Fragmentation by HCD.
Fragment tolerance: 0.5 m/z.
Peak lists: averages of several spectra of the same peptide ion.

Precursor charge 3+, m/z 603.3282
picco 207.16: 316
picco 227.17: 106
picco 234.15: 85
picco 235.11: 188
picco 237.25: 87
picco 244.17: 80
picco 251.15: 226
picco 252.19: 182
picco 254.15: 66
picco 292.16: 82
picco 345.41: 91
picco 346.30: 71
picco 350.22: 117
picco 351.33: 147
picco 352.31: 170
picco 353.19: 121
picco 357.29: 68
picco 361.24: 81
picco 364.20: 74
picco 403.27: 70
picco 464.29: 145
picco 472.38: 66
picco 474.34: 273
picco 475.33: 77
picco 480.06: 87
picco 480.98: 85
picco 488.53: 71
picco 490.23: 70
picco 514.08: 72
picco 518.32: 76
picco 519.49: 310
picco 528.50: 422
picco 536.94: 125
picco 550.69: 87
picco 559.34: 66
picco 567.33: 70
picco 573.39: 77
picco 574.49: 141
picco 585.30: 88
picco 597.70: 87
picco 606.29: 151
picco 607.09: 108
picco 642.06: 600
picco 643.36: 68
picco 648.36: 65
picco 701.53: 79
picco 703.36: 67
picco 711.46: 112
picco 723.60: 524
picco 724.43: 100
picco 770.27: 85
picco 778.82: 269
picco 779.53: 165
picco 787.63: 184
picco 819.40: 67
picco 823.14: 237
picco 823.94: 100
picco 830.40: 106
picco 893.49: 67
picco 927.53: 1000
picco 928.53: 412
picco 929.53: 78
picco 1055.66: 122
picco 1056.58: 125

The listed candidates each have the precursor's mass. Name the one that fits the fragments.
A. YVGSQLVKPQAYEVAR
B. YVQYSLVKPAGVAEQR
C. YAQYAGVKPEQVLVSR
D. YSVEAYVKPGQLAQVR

C fits best. Matching b and y ions: 7 for A, 2 for B, 20 for C and 8 for D.

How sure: secure
Peak annotations:
* 927.53 = y8
* 642.06 = y12++
* 723.60 = y13++
* 528.50 = y9++
* 928.53 = y8 isotope
* 207.16 = a2
* 519.49 = y9-H2O++ or y14-H2O+++
* 474.34 = y4
* 823.14 = y15++
* 235.11 = b2
* 787.63 = y14++
* 606.29 = y11++
* 351.33 = y6++
* 464.29 = y8++
* 1055.66 = y9
* 830.40 = y7
* 361.24 = y3
* 244.17 = y2-H2O
* 701.53 = y6
* 573.39 = y5
* 475.33 = y4 isotope